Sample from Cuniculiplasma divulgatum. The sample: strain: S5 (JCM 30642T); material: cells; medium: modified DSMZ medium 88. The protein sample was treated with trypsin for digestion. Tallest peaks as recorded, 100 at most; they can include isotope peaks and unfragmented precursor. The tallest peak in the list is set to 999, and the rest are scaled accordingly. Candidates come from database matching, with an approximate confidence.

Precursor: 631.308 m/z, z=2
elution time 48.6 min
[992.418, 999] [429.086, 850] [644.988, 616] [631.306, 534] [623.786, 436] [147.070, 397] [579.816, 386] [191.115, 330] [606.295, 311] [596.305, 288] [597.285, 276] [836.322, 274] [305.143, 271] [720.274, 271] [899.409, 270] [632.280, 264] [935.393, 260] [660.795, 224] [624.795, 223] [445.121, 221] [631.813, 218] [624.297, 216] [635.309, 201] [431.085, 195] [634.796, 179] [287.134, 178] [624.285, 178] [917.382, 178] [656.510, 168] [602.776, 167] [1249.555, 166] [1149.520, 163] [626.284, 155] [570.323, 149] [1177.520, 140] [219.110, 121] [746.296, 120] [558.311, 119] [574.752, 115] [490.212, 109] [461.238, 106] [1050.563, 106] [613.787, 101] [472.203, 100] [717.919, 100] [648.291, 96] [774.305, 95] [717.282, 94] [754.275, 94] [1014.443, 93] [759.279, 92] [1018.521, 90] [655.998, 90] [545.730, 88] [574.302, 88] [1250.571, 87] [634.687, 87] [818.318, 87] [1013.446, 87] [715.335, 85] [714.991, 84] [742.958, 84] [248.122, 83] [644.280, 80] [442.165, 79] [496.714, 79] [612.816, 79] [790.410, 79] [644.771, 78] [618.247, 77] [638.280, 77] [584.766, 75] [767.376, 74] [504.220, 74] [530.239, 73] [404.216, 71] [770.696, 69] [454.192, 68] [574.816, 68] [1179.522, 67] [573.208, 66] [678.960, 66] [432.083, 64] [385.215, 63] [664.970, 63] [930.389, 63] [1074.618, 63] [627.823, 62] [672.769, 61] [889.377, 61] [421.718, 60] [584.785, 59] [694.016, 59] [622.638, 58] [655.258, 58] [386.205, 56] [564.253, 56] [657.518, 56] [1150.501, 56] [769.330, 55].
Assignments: 564.253 = y5; 790.410 = y7 +II; 1018.521 = y9 +EV; 472.203 = b4; 454.192 = b4-H2O; 631.306 = parent^2; 631.813 = parent^2 iso1
Best hit: ENEVIIDMNGK [0.90]
Modified residues: none | Theoretical neutral mass: 1260.6020 Da | Bonds covered: 3 of 10 | Protein's organism: Cuniculiplasma divulgatum | Observed mass: 1260.601 Da | Order taken from the database: E1-N2, E3-V4, D7-K11